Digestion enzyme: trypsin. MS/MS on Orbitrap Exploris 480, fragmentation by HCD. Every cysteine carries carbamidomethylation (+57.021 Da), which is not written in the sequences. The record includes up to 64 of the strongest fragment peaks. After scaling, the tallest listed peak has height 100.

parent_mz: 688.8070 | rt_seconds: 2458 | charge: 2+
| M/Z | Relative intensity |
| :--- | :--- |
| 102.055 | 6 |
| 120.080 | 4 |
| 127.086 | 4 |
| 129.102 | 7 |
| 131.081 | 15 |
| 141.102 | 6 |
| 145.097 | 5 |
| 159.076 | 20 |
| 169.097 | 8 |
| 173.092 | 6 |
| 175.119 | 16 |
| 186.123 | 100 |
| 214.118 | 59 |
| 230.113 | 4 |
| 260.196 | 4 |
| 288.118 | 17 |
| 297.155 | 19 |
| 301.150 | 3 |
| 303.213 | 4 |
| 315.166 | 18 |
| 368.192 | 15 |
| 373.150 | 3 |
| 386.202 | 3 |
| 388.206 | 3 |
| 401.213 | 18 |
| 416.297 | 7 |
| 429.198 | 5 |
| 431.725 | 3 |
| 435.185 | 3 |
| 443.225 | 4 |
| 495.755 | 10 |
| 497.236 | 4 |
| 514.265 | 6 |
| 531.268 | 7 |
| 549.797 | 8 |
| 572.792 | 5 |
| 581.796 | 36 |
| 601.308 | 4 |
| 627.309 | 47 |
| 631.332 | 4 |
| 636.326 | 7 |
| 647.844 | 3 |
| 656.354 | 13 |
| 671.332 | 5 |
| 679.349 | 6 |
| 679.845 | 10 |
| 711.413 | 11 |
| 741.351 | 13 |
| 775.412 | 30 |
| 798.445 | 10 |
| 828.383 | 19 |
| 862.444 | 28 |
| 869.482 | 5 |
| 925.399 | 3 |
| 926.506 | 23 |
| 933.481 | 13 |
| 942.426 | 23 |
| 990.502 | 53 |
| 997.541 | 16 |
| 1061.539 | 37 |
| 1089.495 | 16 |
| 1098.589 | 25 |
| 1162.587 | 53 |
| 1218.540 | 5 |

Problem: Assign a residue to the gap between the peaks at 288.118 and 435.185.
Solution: The spacing of 147.067 matches phenylalanine (F), whose residue mass is 147.068.

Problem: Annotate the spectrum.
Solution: imm. E at 102.06, imm. F at 120.08, a2 at 131.08, b2 at 159.08, y1 at 175.12, b3 at 288.12, y3 at 401.21, b4 at 435.19, y5 at 627.31, y6 at 741.35, y7 at 828.38, y8-NH3 at 925.40, y8 at 942.43, y9 at 1089.50, y10 at 1218.54

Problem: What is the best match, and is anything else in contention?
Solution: SAEFNSNPEPER
Confidence: confident
Further peaks fit a co-eluting peptide: NVTAGASPM(ox)DIKR (2+, m/z 688.35): b2 at 214.12, y2 at 303.21, b3 at 315.17, b4 at 386.20, y3 at 416.30, b5 at 443.23, y6 at 775.41, y7 at 862.44, y8 at 933.48, y9 at 990.50, y10 at 1061.54, y11 at 1162.59